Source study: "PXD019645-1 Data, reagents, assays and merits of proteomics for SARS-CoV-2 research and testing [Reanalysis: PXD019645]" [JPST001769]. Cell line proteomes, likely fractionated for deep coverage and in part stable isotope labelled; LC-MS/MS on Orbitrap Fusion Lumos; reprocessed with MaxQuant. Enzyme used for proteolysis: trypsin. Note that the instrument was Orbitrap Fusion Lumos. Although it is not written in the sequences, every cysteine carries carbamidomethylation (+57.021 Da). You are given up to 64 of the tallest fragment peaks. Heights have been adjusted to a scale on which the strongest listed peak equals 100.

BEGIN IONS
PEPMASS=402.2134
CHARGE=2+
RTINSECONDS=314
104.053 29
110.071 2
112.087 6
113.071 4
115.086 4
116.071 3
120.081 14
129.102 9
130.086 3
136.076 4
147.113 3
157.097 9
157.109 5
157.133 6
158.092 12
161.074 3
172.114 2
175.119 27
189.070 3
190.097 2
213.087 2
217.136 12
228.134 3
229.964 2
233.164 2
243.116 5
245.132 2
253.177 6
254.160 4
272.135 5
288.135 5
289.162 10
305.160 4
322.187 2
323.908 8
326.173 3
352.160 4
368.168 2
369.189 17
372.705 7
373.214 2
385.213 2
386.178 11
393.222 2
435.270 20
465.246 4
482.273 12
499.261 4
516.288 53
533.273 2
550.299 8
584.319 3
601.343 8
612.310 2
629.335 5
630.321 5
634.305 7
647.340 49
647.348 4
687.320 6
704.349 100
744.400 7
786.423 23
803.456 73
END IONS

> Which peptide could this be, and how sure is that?
1. VGMLNGGR: 95%

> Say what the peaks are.
- y7, 704.349
- y5, 516.288
- imm M, 104.053
- y1, 175.119
- internal ML-CO, 217.136
- y1-NH3, 158.092
- y4-NH3, 386.178
- y3, 289.162
- a2, 129.102
- b2, 157.097
- imm R-NH3, 112.087
- y7-NH3, 687.320
- b3, 288.135
- y3-NH3, 272.135
- y1-H2O, 157.109
- y5-NH3, 499.261
- internal GM-CO, 161.074
- internal LN, 228.134
- internal GM, 189.070
- internal ML, 245.132

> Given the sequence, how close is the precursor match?
The theoretical m/z is 402.2133, which gives an error of +0.4 ppm.

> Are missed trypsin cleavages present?
None.

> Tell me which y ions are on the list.
y1, y3, y5 and y7.